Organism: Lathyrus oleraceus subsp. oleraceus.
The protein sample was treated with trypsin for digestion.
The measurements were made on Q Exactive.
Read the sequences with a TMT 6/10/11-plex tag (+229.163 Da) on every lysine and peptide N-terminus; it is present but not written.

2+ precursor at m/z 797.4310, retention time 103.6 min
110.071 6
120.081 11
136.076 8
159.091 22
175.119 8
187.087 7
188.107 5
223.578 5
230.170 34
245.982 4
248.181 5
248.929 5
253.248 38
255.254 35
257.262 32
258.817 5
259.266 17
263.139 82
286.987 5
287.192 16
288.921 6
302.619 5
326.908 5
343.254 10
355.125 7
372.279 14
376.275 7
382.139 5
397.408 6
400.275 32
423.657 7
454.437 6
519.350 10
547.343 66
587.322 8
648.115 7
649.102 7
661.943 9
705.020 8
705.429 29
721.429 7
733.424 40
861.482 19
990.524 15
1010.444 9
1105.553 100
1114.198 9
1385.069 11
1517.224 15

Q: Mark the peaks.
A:
120.081,immonium F
159.091,immonium W
230.170,intact tag
263.139,y2
287.192,b1
372.279,a2
400.275,b2
519.350,a3
547.343,b3
705.429,a4
733.424,b4
861.482,b5
990.524,b6
1105.553,b7

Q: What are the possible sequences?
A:
* GIFWQEDIIPF (99%)

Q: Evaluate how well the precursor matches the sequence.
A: Since the calculated m/z is 797.4294, the error works out to +2.1 ppm.

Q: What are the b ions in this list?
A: b1, b2, b3, b4, b5, b6 and b7.

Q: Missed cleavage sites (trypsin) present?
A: Count: 0.